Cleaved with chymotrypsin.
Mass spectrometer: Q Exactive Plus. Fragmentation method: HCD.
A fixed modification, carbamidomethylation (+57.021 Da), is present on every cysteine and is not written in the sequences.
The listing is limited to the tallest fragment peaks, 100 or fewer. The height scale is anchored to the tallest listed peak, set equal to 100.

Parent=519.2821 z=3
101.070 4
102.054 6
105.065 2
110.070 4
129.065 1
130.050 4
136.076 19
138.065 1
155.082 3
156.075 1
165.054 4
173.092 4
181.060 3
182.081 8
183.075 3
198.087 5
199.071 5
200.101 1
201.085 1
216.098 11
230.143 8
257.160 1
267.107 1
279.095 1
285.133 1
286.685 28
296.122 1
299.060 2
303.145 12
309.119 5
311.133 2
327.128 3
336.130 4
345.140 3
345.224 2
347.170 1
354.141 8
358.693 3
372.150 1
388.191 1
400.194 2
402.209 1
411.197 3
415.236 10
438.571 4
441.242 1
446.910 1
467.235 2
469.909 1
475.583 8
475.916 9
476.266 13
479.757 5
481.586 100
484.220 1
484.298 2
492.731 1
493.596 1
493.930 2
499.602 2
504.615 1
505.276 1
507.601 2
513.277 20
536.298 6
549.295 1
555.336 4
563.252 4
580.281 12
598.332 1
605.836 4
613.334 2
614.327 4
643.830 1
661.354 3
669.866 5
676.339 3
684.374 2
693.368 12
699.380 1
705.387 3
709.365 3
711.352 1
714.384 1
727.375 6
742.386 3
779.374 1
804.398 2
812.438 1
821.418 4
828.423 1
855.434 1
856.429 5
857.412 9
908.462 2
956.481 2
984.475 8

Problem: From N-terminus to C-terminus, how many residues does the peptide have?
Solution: Residues: 13.

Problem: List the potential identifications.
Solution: EAQRLEQEARGRL
Confidence in the match: confident, 99%
Other candidates: n/a

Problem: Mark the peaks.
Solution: 101.07 imm. Q, 102.05 a1, 173.09 a2, 183.08 b2-H2O, 201.09 b2, 286.69 y5^2+, 311.13 b3-H2O, 345.22 y3, 415.24 y7^2+, 467.24 b4-H2O, 476.27 y12^3+, 479.76 y8^2+, 484.22 b8-NH3^2+, 484.30 y4-NH3, 492.73 b8^2+, 513.28 prec-H2O^3+, 536.30 y9^2+, 555.34 y5-NH3, 598.33 b5, 605.84 y10-NH3^2+, 669.87 y11-NH3^2+, 684.37 y6-NH3, 699.38 a6, 705.39 y12-NH3^2+, 709.37 b6-H2O, 727.38 b6, 812.44 y7-NH3, 855.43 b7, 956.48 a8, 984.48 b8